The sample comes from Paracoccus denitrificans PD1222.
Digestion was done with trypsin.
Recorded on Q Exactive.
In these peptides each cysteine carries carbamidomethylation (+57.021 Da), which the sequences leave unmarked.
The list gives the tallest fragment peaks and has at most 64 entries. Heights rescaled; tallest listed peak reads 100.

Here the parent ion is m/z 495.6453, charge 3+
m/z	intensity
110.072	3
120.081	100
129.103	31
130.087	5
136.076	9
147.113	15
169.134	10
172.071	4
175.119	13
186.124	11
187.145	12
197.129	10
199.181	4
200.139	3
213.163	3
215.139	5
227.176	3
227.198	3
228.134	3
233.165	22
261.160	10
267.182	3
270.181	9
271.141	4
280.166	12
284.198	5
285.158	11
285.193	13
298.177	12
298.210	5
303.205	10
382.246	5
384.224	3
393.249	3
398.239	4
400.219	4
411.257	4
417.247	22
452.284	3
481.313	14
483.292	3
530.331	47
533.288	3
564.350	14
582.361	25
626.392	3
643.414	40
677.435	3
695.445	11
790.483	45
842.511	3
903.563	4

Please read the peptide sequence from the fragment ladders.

Given a precursor m/z of 495.6453 and a charge of 3+, the neutral mass equals 1483.914 Da.

The y ladder begins at 19.018 (water plus a proton) and is read from the C-terminus:
y1 147.113: +128.095 = K
y(n) 303.205: +156.092 = a gap (could be R, or G + V, in either order)
y(n) 417.247: +114.042 = N
y(n) 530.331: +113.084 = L/I
y(n) 643.414: +113.083 = L/I
y(n) 790.483: +147.069 = F
y(n) 903.563: +113.080 = L/I
Last y -> MH+ (whole peptide): 581.36 = a gap, not read here

b ions read from the N-terminal end; the starting point is a proton (1.007):
b2 186.124: +185.117 = a gap (could be G + K, in either order)
b3 285.193: +99.069 = V
b4 382.246: +97.053 = P
b5 481.313: +99.067 = V
b6 582.361: +101.048 = T
b7 695.445: +113.084 = L/I
b8 842.511: +147.066 = F

These singly charged ions give only part of the sequence: [gap 185.117]VPVTLFLLN[gap 156.092]K. I and L are not distinguished.

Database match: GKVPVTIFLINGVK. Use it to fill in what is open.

- GK: calculated 185.116, observed 185.117
- GV: calculated 156.090, observed 156.092
Calculated mass 1483.913 Da; observed 1483.914 Da.

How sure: very strong
Peak assignments: 120.08 Imm-F; 129.10 y(1)-H2O; 130.09 y(1)-NH3; 147.11 y(1); 169.13 internal VP-CO; 172.07 internal NG; 186.12 b(2); 187.15 internal TI-CO; 197.13 internal VP; 199.18 internal LI-CO; 200.14 internal IN-CO; 215.14 internal TI; 227.18 internal LI; 228.13 internal IN; 233.17 internal IF-CO; 261.16 internal IF; 267.18 b(3)-H2O; 271.14 internal NGV; 280.17 internal PVT-H2O; 285.16 internal ING; 285.19 b(3); 298.18 internal PVT; 303.21 y(3); 382.25 b(4); 384.22 internal INGV; 398.24 internal LING; 400.22 y(4)-NH3; 411.26 internal PVTI; 417.25 y(4); 452.28 y(8)++; 481.31 b(5); 530.33 y(5); 564.35 b(6)-H2O; 582.36 b(6); 626.39 y(6)-NH3; 643.41 y(6); 677.44 b(7)-H2O; 695.45 b(7); 790.48 y(7); 842.51 b(8); 903.56 y(8)